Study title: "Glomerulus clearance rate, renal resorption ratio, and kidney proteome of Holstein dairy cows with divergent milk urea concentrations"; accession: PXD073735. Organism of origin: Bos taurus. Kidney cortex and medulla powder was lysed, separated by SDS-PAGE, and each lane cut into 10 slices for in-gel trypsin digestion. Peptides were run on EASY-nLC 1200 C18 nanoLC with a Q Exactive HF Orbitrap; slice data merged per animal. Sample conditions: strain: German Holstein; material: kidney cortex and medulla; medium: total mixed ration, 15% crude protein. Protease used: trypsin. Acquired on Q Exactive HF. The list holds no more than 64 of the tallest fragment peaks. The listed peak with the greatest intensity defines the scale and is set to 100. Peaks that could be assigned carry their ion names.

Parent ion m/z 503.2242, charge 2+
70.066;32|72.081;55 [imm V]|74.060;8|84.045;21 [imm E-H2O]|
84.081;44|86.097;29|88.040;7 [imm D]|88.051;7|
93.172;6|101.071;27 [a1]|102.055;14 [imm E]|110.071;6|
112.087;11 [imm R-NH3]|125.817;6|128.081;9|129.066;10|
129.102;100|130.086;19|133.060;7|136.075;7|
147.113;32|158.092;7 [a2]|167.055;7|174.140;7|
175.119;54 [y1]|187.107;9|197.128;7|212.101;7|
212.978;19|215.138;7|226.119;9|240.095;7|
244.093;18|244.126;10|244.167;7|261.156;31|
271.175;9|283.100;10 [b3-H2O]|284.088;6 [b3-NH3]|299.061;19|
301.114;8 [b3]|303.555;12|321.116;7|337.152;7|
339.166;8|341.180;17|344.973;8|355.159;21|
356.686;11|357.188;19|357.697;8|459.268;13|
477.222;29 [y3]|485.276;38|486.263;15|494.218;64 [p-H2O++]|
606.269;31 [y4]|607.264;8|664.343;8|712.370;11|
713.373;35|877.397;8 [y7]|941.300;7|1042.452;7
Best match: QGDVEC[Propionamide]QR (confidence 98%)
Mods: propionamide on C6
Formula: C38H64N14O16S
Error: -0.7 ppm
Bonds covered: 5 of 7
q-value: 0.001
Species: Bos taurus